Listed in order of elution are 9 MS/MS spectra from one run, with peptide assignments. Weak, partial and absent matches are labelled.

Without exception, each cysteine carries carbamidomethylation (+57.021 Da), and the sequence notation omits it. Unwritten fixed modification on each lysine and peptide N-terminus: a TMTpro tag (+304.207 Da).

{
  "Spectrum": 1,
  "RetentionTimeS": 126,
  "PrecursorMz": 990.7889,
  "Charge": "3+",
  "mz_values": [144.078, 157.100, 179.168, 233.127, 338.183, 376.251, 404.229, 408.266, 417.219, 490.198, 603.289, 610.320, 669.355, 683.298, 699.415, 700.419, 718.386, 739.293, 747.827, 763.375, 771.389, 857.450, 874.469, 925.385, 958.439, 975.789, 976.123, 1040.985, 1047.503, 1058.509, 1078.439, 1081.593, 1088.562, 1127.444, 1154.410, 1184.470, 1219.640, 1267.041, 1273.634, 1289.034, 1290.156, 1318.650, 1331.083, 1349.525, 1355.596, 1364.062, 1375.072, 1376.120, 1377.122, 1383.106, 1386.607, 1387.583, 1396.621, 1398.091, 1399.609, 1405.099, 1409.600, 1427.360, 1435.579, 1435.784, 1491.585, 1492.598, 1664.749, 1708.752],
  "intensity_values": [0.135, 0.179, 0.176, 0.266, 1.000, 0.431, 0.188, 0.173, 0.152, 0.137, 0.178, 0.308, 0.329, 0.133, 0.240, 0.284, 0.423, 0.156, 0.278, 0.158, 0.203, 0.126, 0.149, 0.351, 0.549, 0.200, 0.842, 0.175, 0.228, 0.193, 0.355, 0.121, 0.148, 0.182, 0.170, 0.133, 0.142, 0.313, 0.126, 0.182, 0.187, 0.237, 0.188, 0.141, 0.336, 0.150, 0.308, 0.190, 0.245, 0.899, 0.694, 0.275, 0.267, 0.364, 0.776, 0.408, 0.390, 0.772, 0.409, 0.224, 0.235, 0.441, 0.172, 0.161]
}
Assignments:
338.183,y2
925.385,y7
1127.444,y9
1184.470,y10
1491.585,y13
376.251,b1
1219.640,b8
610.320,b8^2
699.415,b4-17
700.419,b4-17+i
1492.598,y13+i
Best hit: APSRPYQDTRGSYGSDAEEEEYR with an M+3 precursor (confidence 70%) or APSRPYQ[+0.9840]DTRGSYGSDAEEEEYR with an M+2 precursor (confidence 5%)

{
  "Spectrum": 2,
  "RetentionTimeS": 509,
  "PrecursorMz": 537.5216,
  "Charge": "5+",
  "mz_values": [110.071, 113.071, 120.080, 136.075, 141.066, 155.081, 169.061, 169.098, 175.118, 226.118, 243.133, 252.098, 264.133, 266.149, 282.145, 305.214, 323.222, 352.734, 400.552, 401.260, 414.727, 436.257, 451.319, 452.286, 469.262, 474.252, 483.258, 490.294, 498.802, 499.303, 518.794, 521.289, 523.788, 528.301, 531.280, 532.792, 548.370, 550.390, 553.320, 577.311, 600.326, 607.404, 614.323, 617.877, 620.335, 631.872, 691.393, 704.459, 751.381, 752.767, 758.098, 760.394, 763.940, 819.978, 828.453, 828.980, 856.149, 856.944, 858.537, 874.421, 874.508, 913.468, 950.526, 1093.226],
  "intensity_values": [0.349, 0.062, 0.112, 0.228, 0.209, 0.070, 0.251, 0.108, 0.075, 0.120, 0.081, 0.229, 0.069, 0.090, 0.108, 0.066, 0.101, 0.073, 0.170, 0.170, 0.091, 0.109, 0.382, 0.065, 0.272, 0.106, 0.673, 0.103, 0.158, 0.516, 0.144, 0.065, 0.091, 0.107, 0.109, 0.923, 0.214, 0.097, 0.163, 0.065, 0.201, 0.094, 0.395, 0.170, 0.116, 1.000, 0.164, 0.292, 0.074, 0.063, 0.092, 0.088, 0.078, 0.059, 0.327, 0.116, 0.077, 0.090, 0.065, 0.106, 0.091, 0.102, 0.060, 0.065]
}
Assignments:
451.319,y1
550.390,y2
607.404,y3
704.459,y4
352.734,y4^2
401.260,y5^2
858.537,y6
436.257,b1
499.303,b3^2
631.872,b6^2
828.980,b10^2
490.294,b3-18^2
763.940,b9-17^2
819.978,b10-18^2
226.118,int PAG
264.133,int PPS-18
266.149,int PPA
282.145,int PPS
305.214,intact tag
Best hit: MEKPPAPPSLPAGPPGVK with an M+1 precursor (confidence 99%)
Theoretical neutral mass: 2681.5760 Da
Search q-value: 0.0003
Protein: Splicing factor 3A subunit 2 (SF3A2, Q15428)
Organism: Homo sapiens

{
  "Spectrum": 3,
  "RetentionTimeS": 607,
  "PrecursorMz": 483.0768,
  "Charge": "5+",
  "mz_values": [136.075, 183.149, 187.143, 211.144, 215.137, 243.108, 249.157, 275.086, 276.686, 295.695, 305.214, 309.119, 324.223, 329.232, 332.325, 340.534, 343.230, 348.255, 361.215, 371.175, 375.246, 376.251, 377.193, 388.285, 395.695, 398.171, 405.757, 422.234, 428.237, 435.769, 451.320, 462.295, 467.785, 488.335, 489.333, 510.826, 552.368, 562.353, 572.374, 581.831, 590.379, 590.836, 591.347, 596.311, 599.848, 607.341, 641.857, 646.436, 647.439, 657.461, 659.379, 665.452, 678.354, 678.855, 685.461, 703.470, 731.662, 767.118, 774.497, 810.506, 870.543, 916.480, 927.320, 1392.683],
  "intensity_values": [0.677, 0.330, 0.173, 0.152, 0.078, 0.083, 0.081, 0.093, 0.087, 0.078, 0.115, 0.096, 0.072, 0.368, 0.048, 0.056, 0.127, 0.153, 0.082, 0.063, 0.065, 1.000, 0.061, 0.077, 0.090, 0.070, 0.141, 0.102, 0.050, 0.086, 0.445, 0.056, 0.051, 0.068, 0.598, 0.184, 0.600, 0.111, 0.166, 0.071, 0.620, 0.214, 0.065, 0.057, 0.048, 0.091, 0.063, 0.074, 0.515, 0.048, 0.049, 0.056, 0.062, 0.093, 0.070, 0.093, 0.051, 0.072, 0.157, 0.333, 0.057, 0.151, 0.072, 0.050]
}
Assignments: nothing assigned
Best hit: none found

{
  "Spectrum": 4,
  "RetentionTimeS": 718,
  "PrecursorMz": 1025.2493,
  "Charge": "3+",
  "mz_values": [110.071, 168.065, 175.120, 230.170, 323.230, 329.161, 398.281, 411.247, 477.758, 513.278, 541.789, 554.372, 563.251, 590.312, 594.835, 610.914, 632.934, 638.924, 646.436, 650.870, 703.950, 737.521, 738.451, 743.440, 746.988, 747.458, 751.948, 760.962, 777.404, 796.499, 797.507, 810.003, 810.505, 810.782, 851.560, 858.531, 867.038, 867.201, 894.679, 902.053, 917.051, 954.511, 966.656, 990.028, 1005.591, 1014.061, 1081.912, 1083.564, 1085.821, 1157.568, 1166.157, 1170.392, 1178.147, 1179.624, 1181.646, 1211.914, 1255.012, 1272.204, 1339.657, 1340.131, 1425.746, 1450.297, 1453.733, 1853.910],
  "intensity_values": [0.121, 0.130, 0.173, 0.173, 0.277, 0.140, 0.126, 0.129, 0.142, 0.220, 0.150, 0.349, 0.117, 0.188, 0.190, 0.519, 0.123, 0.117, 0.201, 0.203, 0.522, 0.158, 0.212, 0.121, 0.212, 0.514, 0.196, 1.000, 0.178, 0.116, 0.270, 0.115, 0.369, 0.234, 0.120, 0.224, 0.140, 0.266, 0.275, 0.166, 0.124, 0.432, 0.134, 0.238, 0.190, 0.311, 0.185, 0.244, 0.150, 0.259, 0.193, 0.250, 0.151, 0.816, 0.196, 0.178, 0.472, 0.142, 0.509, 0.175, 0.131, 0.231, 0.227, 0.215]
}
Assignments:
175.120,y1
411.247,y3
954.511,y8
477.758,y8^2
513.278,y9^2
541.789,y10^2
1179.624,y11
590.312,y11^2
1339.657,y12
737.521,b1
554.372,b5^2
610.914,b6^2
646.436,b7^2
703.950,b8^2
760.962,b9^2
810.505,b10^2
867.038,b11^2
751.948,b9-18^2
858.531,b11-17^2
110.071,imm H
Best hit: KGTVLLADNVICPGAPDFLAHVR with an M+2 precursor (confidence 99%)
Theoretical neutral mass: 3070.7247 Da
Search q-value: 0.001
Protein: Catechol O-methyltransferase (COMT, P21964)
Organism: Homo sapiens

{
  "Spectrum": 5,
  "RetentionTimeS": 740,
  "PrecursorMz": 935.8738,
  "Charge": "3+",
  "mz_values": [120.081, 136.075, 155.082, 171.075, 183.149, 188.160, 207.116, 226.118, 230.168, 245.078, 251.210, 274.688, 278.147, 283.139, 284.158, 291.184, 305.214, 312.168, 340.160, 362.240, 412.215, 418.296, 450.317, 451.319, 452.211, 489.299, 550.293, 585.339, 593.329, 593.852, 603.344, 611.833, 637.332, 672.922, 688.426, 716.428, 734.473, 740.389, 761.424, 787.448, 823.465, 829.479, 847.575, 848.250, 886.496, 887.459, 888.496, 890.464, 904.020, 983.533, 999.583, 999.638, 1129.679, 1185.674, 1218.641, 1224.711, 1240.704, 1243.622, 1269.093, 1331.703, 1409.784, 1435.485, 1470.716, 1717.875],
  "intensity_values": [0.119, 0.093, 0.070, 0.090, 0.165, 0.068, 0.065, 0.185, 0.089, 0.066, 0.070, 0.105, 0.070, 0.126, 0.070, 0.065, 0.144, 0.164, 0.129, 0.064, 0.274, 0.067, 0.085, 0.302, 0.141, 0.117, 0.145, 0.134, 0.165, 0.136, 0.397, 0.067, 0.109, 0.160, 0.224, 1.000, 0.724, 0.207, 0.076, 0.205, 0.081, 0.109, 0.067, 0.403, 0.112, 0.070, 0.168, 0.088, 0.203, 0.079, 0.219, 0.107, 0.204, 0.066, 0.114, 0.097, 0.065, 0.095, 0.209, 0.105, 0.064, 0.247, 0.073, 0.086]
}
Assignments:
451.319,y1
734.473,y4
1129.679,y8
593.852,y9^2
904.020,y16^2
362.240,b1
603.344,b4
716.428,b5
829.479,b6
886.496,b7
999.583,b8
1409.784,b13
585.339,b4-18
226.118,int GPA
283.139,int QGP
340.160,int GPQG
305.214,intact tag
Best hit: GPSGIP[+15.9949]GLQGPAGPIGPQGLP[+15.9949]GLK (confidence 40%)

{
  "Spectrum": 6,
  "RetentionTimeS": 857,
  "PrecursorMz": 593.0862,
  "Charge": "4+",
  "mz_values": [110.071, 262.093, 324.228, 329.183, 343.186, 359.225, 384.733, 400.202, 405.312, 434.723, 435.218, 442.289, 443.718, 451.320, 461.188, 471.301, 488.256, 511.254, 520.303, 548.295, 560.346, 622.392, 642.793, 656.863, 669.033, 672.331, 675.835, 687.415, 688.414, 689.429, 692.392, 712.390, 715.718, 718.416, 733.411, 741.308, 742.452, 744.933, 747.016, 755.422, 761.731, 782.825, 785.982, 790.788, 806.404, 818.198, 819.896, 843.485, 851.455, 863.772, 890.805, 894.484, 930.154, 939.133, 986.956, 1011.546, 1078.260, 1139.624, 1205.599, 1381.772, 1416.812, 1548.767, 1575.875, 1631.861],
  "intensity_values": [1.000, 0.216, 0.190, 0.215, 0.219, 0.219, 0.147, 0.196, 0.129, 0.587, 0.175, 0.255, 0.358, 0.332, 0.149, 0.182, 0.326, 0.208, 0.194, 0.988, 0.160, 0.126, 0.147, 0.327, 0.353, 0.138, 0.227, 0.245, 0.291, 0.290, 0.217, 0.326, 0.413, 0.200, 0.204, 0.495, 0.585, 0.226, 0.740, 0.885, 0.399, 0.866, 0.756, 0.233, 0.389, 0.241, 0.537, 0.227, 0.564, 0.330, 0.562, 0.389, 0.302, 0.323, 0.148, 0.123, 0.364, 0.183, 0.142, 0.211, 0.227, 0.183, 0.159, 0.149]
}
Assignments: nothing assigned
Best hit: no reliable match

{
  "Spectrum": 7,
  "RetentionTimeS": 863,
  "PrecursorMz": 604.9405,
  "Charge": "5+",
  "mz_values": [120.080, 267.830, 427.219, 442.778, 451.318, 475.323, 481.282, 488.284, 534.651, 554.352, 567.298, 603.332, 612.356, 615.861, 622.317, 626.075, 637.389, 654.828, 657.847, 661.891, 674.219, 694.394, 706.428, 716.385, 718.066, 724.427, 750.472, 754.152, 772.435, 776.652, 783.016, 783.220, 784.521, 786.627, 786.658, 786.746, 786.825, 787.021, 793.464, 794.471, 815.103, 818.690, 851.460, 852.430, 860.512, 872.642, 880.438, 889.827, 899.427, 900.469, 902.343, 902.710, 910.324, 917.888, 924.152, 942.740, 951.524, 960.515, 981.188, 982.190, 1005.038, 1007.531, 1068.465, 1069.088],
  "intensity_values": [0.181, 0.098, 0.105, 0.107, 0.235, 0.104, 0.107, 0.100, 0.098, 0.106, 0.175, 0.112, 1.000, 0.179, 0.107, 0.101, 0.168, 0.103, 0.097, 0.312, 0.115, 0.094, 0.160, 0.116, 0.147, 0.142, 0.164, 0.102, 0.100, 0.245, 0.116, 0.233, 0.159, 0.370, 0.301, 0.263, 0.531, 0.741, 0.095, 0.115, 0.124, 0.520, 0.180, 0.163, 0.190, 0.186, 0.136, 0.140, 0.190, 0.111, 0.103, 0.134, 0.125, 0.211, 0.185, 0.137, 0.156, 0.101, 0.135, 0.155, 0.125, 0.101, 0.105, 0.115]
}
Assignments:
451.318,y1
851.460,y13^2
475.323,b2
860.512,b6
120.080,imm F
Best hit: AVASLNTPFIPANPNMSPLESIK with an M+1 precursor (confidence 35%)

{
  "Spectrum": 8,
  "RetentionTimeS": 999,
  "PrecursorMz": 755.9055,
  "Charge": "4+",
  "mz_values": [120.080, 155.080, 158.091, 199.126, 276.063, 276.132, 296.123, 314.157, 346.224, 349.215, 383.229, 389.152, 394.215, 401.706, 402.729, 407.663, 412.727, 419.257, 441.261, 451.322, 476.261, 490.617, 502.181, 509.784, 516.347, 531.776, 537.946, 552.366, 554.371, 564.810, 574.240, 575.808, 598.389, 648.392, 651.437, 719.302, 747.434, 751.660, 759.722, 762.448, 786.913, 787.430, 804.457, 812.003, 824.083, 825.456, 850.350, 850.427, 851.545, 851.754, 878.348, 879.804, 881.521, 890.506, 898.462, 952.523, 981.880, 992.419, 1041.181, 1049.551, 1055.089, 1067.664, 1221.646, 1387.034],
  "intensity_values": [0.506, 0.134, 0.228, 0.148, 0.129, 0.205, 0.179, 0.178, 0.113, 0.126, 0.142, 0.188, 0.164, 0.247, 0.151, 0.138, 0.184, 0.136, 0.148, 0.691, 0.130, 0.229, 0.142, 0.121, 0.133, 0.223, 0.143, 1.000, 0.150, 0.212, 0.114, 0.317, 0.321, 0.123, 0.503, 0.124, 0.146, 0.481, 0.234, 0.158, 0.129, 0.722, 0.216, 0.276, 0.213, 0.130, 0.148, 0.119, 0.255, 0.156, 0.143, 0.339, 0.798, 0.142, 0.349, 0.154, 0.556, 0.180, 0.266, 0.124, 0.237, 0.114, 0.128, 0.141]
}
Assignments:
451.322,y1
552.366,y2
651.437,y3
851.545,y5
786.913,y11^2
419.257,b2
804.457,b5
402.729,b5^2
476.261,b6^2
575.808,b8^2
1221.646,b9
787.430,b5-17
394.215,b5-17^2
531.776,b7-17^2
751.660,prec-17^4
120.080,imm F
Best hit: GGLDR[+0.9840]FQAAVQTTCDLMSLVTK (confidence 40%)

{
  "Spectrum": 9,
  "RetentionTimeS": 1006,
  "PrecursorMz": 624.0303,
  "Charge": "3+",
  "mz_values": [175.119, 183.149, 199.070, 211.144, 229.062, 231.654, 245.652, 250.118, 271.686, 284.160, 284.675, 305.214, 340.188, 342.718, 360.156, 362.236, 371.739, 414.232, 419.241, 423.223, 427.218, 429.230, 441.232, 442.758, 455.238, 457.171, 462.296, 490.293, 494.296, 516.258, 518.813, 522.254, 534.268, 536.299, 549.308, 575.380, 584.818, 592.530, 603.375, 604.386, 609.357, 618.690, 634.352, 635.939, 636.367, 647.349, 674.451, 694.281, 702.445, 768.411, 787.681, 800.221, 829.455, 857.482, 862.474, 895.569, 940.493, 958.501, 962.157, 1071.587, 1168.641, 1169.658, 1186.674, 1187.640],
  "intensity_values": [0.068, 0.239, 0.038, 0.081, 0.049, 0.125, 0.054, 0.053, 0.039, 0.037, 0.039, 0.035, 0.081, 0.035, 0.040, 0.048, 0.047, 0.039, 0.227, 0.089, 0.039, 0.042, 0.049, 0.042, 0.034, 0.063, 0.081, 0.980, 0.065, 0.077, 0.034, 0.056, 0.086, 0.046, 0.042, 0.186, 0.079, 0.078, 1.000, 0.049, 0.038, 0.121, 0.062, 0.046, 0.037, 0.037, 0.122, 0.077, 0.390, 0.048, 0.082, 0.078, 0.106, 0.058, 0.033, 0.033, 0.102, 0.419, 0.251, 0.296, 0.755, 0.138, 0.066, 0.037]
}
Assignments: nothing assigned
Best hit: not identified

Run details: organism=Homo sapiens. Conditions of this sample: run type: fraction series; material: spinal cord tissue; extract: high-pH reversed-phase peptide fraction; fraction: 25. Proteolysis was carried out with trypsin. Data were collected with HCD fragmentation on Orbitrap Astral.